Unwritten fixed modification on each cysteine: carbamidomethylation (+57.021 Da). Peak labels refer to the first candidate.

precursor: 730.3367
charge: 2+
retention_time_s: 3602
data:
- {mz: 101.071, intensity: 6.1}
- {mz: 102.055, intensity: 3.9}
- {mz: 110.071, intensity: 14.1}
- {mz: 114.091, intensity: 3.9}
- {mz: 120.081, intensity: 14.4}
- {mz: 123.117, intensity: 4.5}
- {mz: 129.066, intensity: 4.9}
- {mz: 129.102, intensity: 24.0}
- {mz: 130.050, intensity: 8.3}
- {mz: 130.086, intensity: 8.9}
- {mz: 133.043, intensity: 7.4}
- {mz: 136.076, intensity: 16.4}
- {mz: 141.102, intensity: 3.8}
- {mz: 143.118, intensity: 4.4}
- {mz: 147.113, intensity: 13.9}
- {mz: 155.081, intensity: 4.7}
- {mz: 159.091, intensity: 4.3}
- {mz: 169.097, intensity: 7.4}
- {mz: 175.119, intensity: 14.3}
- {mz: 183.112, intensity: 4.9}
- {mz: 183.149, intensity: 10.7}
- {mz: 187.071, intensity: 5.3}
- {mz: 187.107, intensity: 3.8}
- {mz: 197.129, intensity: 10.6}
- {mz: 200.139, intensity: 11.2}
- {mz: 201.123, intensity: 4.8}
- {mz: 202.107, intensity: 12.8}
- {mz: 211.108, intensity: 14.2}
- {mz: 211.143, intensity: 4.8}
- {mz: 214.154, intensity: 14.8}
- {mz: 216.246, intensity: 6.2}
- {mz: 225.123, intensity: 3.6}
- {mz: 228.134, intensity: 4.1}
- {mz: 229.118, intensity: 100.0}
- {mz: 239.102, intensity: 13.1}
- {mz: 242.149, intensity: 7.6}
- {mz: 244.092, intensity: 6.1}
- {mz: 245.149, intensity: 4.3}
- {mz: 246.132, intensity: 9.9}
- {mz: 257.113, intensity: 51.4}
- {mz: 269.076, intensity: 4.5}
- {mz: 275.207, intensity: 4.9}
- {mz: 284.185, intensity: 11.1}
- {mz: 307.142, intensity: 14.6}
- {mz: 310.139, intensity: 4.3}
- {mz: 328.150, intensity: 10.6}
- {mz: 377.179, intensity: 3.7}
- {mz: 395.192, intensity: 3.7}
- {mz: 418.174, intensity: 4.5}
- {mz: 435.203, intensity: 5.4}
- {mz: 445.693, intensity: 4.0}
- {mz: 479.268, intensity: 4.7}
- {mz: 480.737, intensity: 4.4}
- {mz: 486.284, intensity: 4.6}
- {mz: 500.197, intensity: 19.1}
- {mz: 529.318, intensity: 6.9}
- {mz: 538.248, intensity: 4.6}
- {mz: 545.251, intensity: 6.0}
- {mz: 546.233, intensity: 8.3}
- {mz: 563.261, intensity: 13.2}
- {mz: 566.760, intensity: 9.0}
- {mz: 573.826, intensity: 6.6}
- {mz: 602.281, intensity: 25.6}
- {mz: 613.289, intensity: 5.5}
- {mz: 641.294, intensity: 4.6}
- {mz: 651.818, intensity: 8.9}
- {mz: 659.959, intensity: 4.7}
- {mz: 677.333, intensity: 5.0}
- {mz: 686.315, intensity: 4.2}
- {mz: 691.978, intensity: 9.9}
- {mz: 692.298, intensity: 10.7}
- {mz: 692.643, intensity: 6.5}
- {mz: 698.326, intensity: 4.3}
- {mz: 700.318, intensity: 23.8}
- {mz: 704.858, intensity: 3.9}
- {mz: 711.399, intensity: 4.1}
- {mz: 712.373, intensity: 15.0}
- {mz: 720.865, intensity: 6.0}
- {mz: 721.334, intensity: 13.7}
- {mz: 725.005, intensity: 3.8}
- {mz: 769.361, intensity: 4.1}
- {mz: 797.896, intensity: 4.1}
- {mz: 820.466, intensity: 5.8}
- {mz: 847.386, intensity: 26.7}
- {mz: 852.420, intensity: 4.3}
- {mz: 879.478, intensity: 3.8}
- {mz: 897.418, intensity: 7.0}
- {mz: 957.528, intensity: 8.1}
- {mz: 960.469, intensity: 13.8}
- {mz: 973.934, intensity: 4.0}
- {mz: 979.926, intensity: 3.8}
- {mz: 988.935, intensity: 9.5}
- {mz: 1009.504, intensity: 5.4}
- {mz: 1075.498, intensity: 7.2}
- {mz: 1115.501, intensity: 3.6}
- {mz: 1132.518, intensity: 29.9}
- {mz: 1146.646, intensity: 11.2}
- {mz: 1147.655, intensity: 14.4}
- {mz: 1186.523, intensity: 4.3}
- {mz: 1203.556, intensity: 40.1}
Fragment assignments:
a2	229.118
b2	257.113
y10	1203.556
y9	1132.518
y6	847.386
y10++	602.281
y1-H2O	129.102
y5	700.318
b5	500.197
y2	307.142
Imm-F	120.081
Imm-H	110.071
y1	147.113
y7	960.469
p-H2O++	721.334
y4	563.261
b2-H2O	239.102
b3	328.150
y9++	566.760
y1-NH3	130.086
y11++	651.818
a1	130.050
y4-NH3	546.233
Imm-C(cam)	133.043
y8	1075.498
internal AGD	244.092
Imm-Q	101.071
y4-H2O	545.251
y3	435.203
internal AG	129.066
y8++	538.248
y3-NH3	418.174
y7++	480.737
b3-H2O	310.139
y10-NH3	1186.523
internal VAG	228.134
y9-NH3	1115.501
Proposed sequence: [+42.0106]-DVAGDIFHQQCK 0.80; or something else 0.20
Observed mass: 1458.659 Da

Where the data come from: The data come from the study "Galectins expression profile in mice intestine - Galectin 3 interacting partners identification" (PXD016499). The sample material stems from Mus musculus. The proteins had been digested by trypsin. Fragmented using HCD.